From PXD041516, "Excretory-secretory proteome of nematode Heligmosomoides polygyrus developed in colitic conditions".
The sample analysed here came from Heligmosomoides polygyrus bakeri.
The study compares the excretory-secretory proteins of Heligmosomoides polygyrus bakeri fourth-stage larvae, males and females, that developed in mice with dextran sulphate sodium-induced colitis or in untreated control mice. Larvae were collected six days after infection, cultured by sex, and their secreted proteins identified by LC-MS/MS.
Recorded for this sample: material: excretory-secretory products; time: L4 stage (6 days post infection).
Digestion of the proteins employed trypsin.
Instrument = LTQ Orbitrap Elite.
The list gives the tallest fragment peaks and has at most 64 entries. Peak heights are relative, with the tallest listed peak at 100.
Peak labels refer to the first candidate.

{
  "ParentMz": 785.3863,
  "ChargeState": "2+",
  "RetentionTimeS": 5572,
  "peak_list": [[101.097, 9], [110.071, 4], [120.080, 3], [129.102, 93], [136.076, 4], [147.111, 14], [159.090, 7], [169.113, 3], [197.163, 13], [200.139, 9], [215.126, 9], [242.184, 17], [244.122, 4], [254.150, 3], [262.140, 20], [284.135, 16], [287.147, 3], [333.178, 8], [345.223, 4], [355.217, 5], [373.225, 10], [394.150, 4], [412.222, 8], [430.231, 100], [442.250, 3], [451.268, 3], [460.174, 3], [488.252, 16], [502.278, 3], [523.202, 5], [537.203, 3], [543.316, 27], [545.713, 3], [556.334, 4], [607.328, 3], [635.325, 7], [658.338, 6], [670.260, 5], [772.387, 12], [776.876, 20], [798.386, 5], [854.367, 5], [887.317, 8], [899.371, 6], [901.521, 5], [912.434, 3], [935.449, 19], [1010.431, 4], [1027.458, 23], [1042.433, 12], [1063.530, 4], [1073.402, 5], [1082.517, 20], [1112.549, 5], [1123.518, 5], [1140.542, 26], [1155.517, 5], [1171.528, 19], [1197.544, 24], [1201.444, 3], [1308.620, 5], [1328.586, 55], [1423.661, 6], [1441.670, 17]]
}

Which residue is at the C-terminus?
Lysine [K].

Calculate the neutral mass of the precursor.
Mass (neutral) 1568.758 Da, computed as (m/z − 1.00728) × 2.

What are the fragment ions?
430.231 is y4; 129.102 is y1-H2O; 1328.586 is y11; 543.316 is y5; 1140.542 is b9; 1197.544 is y10; 1027.458 is b8; 776.876 is precursor-NH3++; 262.140 is y2; 1082.517 is y9; 935.449 is y8; 1441.670 is y12; 242.184 is b2; 488.252 is b4; 147.111 is y1; 772.387 is y7; 373.225 is b3; 412.222 is y4-H2O; 333.178 is y3; 635.325 is b5; 658.338 is y6; 1423.661 is b12; 798.386 is b6; 1123.518 is b9-NH3; 355.217 is b3-H2O; 1112.549 is a9; 1308.620 is b11; 136.076 is Y immonium; 1010.431 is b8-NH3; 607.328 is a5; 120.080 is F immonium; 912.434 is b7

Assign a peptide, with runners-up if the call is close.
KIMDFYNDLPADK (99%)

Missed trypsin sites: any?
1, after K1.